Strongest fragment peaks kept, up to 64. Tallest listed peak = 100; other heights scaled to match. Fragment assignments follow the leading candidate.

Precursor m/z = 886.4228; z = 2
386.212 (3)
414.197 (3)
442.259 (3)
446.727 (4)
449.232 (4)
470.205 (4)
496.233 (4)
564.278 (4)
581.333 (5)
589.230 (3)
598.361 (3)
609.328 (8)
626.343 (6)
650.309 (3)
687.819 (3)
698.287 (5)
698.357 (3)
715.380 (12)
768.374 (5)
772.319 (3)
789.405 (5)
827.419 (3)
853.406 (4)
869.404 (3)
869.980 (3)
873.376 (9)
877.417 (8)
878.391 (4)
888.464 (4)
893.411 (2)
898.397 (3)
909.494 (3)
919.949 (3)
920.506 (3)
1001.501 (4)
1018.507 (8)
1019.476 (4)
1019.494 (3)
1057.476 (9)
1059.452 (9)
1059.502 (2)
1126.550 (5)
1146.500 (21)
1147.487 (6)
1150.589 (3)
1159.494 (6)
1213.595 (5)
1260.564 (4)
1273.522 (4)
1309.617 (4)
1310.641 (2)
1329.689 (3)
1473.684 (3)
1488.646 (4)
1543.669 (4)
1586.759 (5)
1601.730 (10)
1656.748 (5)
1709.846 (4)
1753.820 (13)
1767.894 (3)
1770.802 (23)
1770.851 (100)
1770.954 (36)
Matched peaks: 449.232 y5; 772.319 y7; 873.376 y8; 1059.452 y9; 1146.500 y10; 1488.646 y13; 1601.730 y14; 626.343 b6; 496.233 b5-NH3; 609.328 b6-NH3; 877.417 precursor-H2O++
Plausible peptides:
1. VAIDNLSWTC[+57.0215]YSGASK, probability 90%
Mods: carbamidomethylation on C10 | Elemental formula: C77H118N20O26S | Bond coverage: 7 of 15 | From protein: T9SS C-terminal target domain-containing protein (D1632_07300, A0A3M7LBS7) | Location: 411-426 | Order not shown by the fragments: V1-A2, D4-L6, C10-Y11, S12-K16

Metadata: The sample under study is from Chryseobacterium nematophagum. Sample conditions: material: culture supernatant (secreted proteins); genotype: wild type; time: overnight culture; extract: TCA precipitation. The protease here was trypsin. The mass spectrometer used for acquisition was timsTOF HT.